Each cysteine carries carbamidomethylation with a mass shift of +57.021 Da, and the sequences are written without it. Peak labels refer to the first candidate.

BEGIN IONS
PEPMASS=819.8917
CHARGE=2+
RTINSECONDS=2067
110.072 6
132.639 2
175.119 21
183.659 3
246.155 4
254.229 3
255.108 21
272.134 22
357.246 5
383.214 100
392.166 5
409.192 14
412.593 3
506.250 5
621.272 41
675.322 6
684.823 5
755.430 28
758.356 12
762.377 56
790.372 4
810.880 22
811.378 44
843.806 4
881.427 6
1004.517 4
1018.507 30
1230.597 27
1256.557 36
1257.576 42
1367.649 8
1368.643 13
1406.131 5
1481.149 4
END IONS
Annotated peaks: [(175.119, "y1"), (246.155, "y2"), (383.214, "y3"), (758.356, "y6"), (1018.507, "y8"), (1230.597, "y10"), (1367.649, "y11"), (762.377, "y12 2+"), (272.134, "b2"), (409.192, "b3"), (506.250, "b4"), (621.272, "b5"), (881.427, "b7"), (1256.557, "b10"), (675.322, "y11-H2O 2+"), (255.108, "b2-NH3"), (392.166, "b3-NH3"), (810.880, "precursor-H2O 2+"), (811.378, "precursor-NH3 2+"), (110.072, "immonium H")]
Ranking:
1) N[+0.9840]RHPDFLPYDHAR (confident)
Modified residues: deamidation on N1
Chemical formula: C73H103N23O21
Calculated monoisotopic mass: 1637.7699 Da
Matched intensity: 79%
Protein's organism: Homo sapiens
Order taken from the database: F6-L7, P8-D10

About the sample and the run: The sample was taken from Homo sapiens. For digestion, trypsin was used. The method of fragmentation was HCD.